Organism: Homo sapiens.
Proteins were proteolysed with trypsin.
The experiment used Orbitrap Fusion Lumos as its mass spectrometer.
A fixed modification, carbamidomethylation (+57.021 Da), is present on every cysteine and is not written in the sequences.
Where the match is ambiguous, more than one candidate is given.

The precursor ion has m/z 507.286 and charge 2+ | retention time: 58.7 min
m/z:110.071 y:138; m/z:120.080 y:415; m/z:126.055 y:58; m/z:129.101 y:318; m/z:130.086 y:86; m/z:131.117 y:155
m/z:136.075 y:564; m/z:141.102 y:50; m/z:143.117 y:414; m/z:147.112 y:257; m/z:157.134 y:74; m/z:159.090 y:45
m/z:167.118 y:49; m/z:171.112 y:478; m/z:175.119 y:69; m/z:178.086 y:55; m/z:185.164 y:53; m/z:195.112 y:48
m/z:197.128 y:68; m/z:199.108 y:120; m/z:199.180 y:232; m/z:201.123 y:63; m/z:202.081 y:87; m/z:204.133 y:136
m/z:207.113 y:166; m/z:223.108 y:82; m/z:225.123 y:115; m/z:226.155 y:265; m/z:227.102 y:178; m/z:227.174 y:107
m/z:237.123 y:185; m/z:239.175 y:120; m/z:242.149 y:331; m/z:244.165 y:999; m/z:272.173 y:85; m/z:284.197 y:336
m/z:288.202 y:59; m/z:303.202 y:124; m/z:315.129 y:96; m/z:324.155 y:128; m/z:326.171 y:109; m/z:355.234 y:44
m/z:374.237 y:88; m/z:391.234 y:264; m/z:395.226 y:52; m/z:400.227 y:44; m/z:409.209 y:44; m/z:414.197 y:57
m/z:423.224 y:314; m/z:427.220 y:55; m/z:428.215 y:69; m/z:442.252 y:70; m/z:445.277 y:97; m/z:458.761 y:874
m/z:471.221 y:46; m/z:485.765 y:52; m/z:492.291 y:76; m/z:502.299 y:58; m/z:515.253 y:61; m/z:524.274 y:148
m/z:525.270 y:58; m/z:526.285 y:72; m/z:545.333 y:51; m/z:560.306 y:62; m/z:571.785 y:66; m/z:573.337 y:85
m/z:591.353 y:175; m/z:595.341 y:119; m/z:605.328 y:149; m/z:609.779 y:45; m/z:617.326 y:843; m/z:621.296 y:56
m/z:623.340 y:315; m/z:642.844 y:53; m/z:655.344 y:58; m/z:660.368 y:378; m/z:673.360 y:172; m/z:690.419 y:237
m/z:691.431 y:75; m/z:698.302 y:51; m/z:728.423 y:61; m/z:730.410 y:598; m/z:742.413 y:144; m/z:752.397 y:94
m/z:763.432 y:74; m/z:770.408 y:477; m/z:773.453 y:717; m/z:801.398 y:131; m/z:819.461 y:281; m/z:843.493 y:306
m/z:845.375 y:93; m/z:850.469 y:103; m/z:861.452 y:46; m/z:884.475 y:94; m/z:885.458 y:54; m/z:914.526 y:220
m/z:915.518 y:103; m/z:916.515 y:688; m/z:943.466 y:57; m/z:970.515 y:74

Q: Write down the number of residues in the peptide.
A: Its length is 9 residues.

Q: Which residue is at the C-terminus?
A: Lysine [K].

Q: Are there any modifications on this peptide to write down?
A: No modifications to list.

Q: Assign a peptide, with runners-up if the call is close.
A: PPEVTVFPK (99%)

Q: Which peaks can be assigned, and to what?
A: 120.080 = immonium F; 129.101 = y1-H2O; 130.086 = y1-NH3; 147.112 = y1; 167.118 = a2; 195.112 = b2; 226.155 = y2-H2O; 244.165 = y2; 324.155 = b3; 326.171 = internal PEV; 391.234 = y3; 395.226 = a4; 423.224 = b4; 427.220 = internal PEVT; 458.761 = y8++; 524.274 = b5; 526.285 = internal PEVTV; 573.337 = y5-H2O; 591.353 = y5; 595.341 = a6; 605.328 = b6-H2O; 623.340 = b6; 673.360 = internal PEVTVF; 690.419 = y6; 742.413 = a7; 752.397 = b7-H2O; 770.408 = b7; 819.461 = y7; 916.515 = y8

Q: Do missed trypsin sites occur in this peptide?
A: It has none.